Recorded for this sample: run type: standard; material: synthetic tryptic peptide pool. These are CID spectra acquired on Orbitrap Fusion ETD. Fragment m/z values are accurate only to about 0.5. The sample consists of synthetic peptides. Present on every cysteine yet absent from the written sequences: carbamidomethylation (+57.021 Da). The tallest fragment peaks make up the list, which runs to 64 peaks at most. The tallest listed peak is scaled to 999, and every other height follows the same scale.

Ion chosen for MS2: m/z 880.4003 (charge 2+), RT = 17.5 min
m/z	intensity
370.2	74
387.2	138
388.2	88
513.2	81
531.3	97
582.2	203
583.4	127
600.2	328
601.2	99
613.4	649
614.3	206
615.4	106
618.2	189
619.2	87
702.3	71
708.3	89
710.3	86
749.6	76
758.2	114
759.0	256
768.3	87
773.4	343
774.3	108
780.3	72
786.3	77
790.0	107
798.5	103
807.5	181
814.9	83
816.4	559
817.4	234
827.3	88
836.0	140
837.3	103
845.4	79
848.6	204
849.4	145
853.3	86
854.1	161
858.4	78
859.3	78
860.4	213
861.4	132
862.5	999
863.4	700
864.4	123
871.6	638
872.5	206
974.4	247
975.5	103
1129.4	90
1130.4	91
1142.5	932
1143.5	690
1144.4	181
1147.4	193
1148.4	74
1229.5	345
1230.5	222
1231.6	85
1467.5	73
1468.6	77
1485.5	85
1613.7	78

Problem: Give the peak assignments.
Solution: {"y3+ +IQK": 388.2, "y5+ +PQ": 613.4, "y6+ +C": 773.4, "y7+ +S": 860.4, "y8+ +N": 974.4, "y10+ +PA": 1142.5, "y11+ +S": 1229.5, "y13++ +GQ": 708.3, "b5+": 531.3, "b6+ +S": 618.2, "b8+ +PA": 786.3, "b11+ +NSC": 1147.4, "b14+ +PQI": 1485.5, "y3-H2O+": 370.2, "b5-H2O+": 513.2, "b6-H2O+": 600.2, "b8-H2O+": 768.3, "b11-H2O+": 1129.4, "b11-NH3+": 1130.4, "b14-H2O+": 1467.5, "b14-NH3+": 1468.6, "y14++ or a8+": 758.2, "precursor-H2O++": 871.6, "y5+ 13C": 614.3, "b6+ 13C": 619.2, "y6+ 13C": 774.3, "y7+ 13C": 861.4, "y8+ 13C": 975.5, "y10+ 13C": 1143.5, "b11+ 13C": 1148.4, "y11+ 13C": 1230.5}

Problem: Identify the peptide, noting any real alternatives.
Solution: EDTGQSPANSCPQIQK (confidence 0.99)

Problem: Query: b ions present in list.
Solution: b5, b6, b8, b11 and b14.

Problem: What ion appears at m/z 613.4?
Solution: m/z 613.4 is y5+: the last 5 residues (PQIQK), charge 1+.

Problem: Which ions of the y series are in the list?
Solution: y3, y5, y6, y7, y8, y10, y11 and y13.